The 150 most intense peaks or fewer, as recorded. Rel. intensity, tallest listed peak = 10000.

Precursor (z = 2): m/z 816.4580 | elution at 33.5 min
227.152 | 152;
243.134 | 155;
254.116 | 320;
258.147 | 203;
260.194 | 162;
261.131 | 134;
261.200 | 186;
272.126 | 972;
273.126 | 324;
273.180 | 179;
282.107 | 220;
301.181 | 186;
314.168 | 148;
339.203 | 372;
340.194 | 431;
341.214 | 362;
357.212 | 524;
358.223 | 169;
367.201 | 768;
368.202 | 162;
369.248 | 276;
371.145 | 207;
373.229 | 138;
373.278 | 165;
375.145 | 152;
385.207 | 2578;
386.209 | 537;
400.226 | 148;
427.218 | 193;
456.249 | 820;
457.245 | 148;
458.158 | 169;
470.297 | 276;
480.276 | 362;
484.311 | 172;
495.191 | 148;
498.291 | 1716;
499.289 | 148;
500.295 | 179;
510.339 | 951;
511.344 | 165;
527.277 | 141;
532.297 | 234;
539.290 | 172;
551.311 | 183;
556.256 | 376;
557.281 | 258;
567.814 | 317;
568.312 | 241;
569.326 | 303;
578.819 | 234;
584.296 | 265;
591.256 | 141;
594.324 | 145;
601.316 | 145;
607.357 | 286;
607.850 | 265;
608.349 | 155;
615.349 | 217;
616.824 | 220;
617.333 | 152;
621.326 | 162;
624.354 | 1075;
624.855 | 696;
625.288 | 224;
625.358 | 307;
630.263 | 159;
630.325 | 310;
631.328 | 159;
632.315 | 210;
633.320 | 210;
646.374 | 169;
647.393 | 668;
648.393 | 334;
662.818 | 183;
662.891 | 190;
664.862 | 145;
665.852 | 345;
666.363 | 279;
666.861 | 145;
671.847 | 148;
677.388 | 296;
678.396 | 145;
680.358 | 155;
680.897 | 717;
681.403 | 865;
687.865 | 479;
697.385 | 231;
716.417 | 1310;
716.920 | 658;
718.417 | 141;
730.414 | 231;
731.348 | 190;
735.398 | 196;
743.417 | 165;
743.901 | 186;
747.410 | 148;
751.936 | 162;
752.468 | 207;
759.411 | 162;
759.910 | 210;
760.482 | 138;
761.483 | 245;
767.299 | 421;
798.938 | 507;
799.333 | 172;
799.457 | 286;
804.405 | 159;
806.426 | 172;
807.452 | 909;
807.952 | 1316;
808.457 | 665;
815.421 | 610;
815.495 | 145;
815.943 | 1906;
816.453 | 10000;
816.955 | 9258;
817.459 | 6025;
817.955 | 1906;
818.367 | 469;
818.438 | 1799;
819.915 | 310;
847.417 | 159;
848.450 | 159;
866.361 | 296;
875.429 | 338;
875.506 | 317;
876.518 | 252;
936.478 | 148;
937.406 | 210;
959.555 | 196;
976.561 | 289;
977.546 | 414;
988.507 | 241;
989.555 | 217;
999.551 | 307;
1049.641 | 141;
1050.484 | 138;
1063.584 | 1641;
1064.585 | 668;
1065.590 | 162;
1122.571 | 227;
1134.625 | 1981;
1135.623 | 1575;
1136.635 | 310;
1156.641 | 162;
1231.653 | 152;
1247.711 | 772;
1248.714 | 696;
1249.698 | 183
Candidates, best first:
#1 EAAIIASTDLHHLIK [99%]
Formula: C73H122N20O22
Precursor error: -1.7 ppm
Cleavages seen: 14 of 14
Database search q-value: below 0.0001
Source protein: Exopolyphosphatase (ppx, A0A1G5KMU2)
Protein positions: 120-134
Identified fragments: 254.116 (b3-H2O), 260.194 (y2), 272.126 (b3), 273.126 (b3 iso1), 357.212 (a4), 367.201 (b4-H2O), 368.202 (b4-H2O iso1), 369.248 (internal-AAII), 373.278 (y3), 385.207 (b4), 386.209 (b4 iso1), 470.297 (a5), 480.276 (b5-H2O), 498.291 (b5), 510.339 (y4), 511.344 (y4 iso1), 532.297 (y9 2+), 551.311 (b6-H2O), 567.814 (y10 2+), 568.312 (y10 2+ iso1), 569.326 (b6), 615.349 (y11-H2O 2+), 621.326 (b12-H2O 2+), 624.354 (y11 2+), 624.855 (y11 2+ iso1), 625.358 (y11 2+ iso2), 630.325 (b12 2+), 647.393 (y5), 648.393 (y5 iso1), 680.897 (y12 2+), 681.403 (y12 2+ iso1), 716.417 (y13 2+), 716.920 (y13 2+ iso1), 743.417 (b14 2+), 751.936 (y14 2+), 760.482 (y6), 807.452 (precursor-H2O 2+), 807.952 (precursor-NH3 2+), 808.457 (precursor-NH3 2+ iso1), 816.453 (precursor 2+), 816.955 (precursor 2+ iso1), 817.459 (precursor 2+ iso2), 817.955 (precursor 2+ iso3), 875.506 (y7), 976.561 (y8), 1063.584 (y9), 1064.585 (y9 iso1), 1065.590 (y9 iso2), 1122.571 (b11), 1134.625 (y10), 1135.623 (y10 iso1), 1136.635 (y10 iso2), 1247.711 (y11), 1248.714 (y11 iso1)

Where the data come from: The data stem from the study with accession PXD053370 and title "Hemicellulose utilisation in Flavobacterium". organism=Flavobacterium sp. F52. Digested with trypsin. Spectra were acquired on Orbitrap Fusion.